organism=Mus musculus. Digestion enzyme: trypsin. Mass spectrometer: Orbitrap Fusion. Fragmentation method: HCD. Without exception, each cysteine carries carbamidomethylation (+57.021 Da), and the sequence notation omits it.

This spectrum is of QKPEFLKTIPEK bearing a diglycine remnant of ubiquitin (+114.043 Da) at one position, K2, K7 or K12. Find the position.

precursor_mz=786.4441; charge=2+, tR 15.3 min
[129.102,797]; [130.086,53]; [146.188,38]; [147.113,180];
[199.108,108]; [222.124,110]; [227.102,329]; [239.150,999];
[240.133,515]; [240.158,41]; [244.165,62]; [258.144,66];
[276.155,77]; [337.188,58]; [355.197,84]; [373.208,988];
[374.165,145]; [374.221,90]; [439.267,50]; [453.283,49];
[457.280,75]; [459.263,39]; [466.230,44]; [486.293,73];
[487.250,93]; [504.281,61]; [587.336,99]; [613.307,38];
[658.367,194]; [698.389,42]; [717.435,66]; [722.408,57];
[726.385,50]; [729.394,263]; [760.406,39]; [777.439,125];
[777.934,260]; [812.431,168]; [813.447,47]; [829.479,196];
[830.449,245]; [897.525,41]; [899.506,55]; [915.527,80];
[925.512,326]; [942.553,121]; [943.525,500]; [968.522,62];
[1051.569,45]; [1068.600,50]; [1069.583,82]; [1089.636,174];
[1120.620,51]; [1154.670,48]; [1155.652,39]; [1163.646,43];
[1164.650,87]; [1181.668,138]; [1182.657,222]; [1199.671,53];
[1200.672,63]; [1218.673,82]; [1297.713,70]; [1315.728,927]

It sits on K7: QKPEFLK(gg)TIPEK. Checked against y10²⁺ at 658.367, y6 at 829.479 and y10 at 1315.728: K7 fits, no fit for K2. Agreement with y1 at 147.113, y3 at 373.208 and y5 at 587.336 is found for K7 but not for K12.

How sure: 0.99
What each peak is: b2-H2O (239.150), y3 (373.208), y10 (1315.728), y1-H2O (129.102), b2-NH3 (240.133), internal-PE (227.102), internal-PEFLK(gg) (729.394), parent-NH3²⁺ (777.934), b9-NH3 (1182.657), y6 (829.479), y10²⁺ (658.367), y1 (147.113), y8 (1089.636), b9-H2O (1181.668), parent-H2O²⁺ (777.439), y7 (942.553), internal-PE-CO (199.108), y5 (587.336), y3-H2O (355.197), y9 (1218.673), y2 (276.155), internal-LK(gg)T (457.280), y4 (486.293), y10-H2O (1297.713), y2-H2O (258.144), y9-H2O (1200.672), b7-NH3 (968.522), b3-NH3 (337.188), y11²⁺ (722.408), y1-NH3 (130.086), b9 (1199.671), b6-NH3 (726.385), internal-LK(gg)T-H2O (439.267), b4-NH3 (466.230)